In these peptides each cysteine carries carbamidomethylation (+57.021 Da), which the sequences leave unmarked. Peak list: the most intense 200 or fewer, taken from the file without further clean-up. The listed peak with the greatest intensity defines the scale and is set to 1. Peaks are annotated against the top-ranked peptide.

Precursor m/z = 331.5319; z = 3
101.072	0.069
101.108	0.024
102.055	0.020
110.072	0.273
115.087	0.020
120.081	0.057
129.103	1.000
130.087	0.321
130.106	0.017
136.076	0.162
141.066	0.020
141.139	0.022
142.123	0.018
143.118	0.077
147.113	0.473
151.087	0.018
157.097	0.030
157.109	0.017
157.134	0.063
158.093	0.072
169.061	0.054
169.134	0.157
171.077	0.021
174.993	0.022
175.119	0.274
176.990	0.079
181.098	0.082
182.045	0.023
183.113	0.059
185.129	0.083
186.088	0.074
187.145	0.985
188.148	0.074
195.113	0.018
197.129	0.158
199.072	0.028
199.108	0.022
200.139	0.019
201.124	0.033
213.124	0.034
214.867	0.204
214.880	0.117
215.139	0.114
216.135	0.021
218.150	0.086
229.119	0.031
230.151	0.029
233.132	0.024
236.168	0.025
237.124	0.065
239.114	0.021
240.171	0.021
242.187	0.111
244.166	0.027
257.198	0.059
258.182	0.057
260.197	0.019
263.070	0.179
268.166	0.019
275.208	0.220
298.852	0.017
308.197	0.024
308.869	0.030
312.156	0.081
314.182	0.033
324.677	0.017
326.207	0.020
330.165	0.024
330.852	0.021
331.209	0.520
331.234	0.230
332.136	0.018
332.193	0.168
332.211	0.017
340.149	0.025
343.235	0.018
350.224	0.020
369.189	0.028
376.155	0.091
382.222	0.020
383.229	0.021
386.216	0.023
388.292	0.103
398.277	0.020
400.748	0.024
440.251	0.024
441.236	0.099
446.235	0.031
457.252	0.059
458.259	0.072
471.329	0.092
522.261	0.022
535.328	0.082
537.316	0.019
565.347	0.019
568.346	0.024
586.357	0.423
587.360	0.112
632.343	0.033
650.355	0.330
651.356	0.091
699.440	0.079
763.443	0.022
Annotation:
- 147.113: y1
- 275.208: y2
- 388.292: y3
- 535.328: y4
- 268.166: y4^2+
- 650.355: y5
- 763.443: y6
- 382.222: y6^2+
- 230.151: b2
- 343.235: b3
- 458.259: b4
- 129.103: y1-H2O
- 130.087: y1-NH3
- 257.198: y2-H2O
- 258.182: y2-NH3
- 471.329: y4-CH4SO
- 236.168: y4-CH4SO^2+
- 586.357: y5-CH4SO
- 632.343: y5-H2O
- 699.440: y6-CH4SO
- 350.224: y6-CH4SO^2+
- 213.124: b2-NH3
- 326.207: b3-NH3
- 440.251: b4-H2O
- 441.236: b4-NH3
- 101.108: a1
- 312.156: internal TLD-H2O
- 330.165: internal TLD
- 376.155: internal LDM[Oxidation]
- 130.106: y1-H2O isotope
- 587.360: y5-CH4SO isotope
- 651.356: y5 isotope
Suggested sequence: KTLDM[Oxidation]IKK (high)
Formula: C43H81N11O13S
Calculated mass: 991.5736 Da
Precursor error: +0.3 ppm
Cleavages seen: 6 of 7
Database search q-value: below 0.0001

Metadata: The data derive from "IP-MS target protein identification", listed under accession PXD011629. Proteins were digested with trypsin. The experiment used HCD for fragmentation.